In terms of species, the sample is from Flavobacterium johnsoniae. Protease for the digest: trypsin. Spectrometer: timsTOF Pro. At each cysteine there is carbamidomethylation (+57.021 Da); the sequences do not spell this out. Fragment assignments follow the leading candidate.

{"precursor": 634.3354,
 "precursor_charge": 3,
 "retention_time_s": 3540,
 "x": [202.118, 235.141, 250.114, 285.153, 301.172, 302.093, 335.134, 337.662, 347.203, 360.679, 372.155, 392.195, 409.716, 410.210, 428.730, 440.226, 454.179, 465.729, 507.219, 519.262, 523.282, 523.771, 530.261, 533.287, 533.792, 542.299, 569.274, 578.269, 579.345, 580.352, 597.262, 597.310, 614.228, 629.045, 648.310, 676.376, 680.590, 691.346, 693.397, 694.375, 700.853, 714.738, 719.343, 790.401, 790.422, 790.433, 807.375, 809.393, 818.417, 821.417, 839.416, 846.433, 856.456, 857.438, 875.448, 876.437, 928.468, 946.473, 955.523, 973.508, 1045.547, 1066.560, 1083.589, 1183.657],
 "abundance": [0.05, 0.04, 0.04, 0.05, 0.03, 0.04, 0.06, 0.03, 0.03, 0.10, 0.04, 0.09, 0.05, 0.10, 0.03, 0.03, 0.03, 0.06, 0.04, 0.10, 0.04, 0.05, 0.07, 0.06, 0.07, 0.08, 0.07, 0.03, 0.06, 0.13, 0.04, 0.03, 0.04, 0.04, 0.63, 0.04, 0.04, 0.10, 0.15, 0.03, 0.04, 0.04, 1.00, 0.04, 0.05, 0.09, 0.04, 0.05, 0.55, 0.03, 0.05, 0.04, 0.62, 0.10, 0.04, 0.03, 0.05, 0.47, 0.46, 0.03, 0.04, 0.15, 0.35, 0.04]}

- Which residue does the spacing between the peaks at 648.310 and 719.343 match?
  The gap equals 71.033 and corresponds to alanine (A), which has a residue mass of 71.037.

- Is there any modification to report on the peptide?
  Nope.

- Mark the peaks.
  y5 579.345; y6 693.397; y6 2+ 347.203; y7 856.456; y7 2+ 428.730; y8 955.523; y9 1083.589; y9 2+ 542.299; b4 519.262; b5 648.310; b6 719.343; b7 818.417; b7 2+ 409.716; b8 946.473; b9 1045.547; b9 2+ 523.282; b14 2+ 821.417; y6-NH3 676.376; y7-NH3 839.416; y9-NH3 1066.560; y9-NH3 2+ 533.792; b8-H2O 928.468; a7 790.422; int(YNG) 335.134

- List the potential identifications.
  TRFNEAVQVYNGYVLK
How sure: confident, 99%

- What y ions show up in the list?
  y5, y6, y7, y8 and y9.